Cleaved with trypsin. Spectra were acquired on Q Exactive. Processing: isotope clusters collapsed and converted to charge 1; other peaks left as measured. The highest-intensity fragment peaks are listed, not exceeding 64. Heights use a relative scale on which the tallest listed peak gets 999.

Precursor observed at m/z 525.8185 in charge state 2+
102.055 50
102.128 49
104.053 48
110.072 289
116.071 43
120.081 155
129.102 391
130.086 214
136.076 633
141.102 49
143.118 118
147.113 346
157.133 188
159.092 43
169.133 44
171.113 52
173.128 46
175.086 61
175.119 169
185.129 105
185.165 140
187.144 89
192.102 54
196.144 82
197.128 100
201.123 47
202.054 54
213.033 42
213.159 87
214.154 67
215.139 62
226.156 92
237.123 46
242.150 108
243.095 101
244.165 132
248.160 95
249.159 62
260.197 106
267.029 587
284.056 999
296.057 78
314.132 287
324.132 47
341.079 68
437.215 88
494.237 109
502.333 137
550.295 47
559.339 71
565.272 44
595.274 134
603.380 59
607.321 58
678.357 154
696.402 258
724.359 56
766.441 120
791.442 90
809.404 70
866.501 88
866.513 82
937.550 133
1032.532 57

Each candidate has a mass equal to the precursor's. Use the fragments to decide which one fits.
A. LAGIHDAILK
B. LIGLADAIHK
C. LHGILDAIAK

A, that is, LAGIHDAILK. b and y ions matched to peaks: 10 for A, 2 for B and 2 for C.

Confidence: very strong, 99%
Peak assignments: 110.07 is Imm-H, 129.10 is y1-H2O, 130.09 is y1-NH3, 147.11 is y1, 157.13 is a2, 185.13 is b2, 214.15 is a3, 242.15 is b3, 260.20 is y2, 324.13 is internal-HDA, 437.22 is internal-IHDA, 607.32 is b6, 678.36 is b7, 696.40 is y6, 791.44 is b8, 866.51 is y8, 937.55 is y9